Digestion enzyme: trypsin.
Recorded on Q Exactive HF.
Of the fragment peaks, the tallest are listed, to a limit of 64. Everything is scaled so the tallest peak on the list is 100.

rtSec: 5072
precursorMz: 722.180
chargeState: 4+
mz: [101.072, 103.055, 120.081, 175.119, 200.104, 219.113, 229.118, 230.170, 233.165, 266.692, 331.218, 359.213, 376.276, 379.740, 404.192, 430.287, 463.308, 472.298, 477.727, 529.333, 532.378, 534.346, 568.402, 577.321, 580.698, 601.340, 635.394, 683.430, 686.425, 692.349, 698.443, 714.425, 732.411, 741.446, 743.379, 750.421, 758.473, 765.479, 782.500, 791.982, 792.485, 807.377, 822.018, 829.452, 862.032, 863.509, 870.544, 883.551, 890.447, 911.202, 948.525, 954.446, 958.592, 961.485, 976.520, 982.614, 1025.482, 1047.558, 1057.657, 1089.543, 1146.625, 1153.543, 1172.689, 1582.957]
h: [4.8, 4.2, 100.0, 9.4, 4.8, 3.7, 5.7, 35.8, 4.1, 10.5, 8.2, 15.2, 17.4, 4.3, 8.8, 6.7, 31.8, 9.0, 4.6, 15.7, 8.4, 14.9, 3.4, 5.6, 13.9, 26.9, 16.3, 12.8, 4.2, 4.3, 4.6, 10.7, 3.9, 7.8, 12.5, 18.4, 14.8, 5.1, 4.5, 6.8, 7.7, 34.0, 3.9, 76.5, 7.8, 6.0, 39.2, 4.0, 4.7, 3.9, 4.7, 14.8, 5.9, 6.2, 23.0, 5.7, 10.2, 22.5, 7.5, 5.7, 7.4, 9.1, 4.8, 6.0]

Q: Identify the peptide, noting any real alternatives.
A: (tmt)-EIELDFAVPLK(tmt)DVTVPEK(tmt)R
Match probability: 99%
Close rivals: n/a

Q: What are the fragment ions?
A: 175.119 y(1) | 532.378 y(2) | 266.692 y(2)^2 | 758.473 y(4) | 379.740 y(4)^2 | 958.592 y(6) | 1057.657 y(7) | 529.333 y(7)^2 | 1172.689 y(8) | 765.479 y(9)^2 | 822.018 y(10)^2 | 870.544 y(11)^2 | 580.698 y(11)^3 | 686.425 y(14)^3 | 359.213 b(1) | 472.298 b(2) | 601.340 b(3) | 714.425 b(4) | 829.452 b(5) | 976.520 b(6) | 1047.558 b(7) | 1146.625 b(8) | 741.446 y(4)-NH3 | 862.032 y(11)-NH3^2 | 948.525 a(6) | 219.113 int(FA) | 229.118 int(LD) | 568.402 int(PLK(tmt)) | 683.430 int(PLK(tmt)D) | 782.500 int(PLK(tmt)DV) | 883.551 int(PLK(tmt)DVT) | 120.081 imm(F) | 230.170 whole tag

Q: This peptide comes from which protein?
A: Titin (Ttn, A2ASS6), residues 13272 to 13290.